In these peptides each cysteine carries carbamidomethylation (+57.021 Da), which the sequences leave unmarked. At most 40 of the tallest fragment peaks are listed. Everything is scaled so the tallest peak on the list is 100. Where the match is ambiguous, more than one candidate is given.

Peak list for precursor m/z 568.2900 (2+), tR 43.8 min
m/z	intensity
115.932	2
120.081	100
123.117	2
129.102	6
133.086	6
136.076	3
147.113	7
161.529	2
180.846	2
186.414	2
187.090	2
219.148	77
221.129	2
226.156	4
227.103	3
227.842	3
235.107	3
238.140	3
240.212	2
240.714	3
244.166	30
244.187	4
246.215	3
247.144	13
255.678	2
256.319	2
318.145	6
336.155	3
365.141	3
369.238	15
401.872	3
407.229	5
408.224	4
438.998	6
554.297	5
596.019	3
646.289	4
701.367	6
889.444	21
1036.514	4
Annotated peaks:
  147.113 y1 +K
  244.166 y2 +P
  407.229 y3 +Y
  554.297 y4 +F
  701.367 y5 +F
  889.444 y7 +ST
  1036.514 y8 +F
  247.144 b2 +VF
  129.102 y1-H2O
  226.156 y2-H2O
  219.148 a2
  235.107 internal-FS
  318.145 internal-FST-H2O
  336.155 internal-FST
  120.081 F immonium
  136.076 Y immonium
Matches:
- VFSTFFYPK	0.99
PTMs: none; Formula: C59H78N10O13; Theoretical neutral mass: 1134.5750 Da; Error: -8.4 ppm; Share of listed intensity explained: 78%; Cleavages seen: 7 of 8; Protein: Sentrin-specific protease 2 (SENP2, Q9HC62); Protein positions: 437-445; Organism: Homo sapiens; Precursor neutral mass: 1134.565 Da

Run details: Taxon: Homo sapiens. Peptides were fragmented with HCD.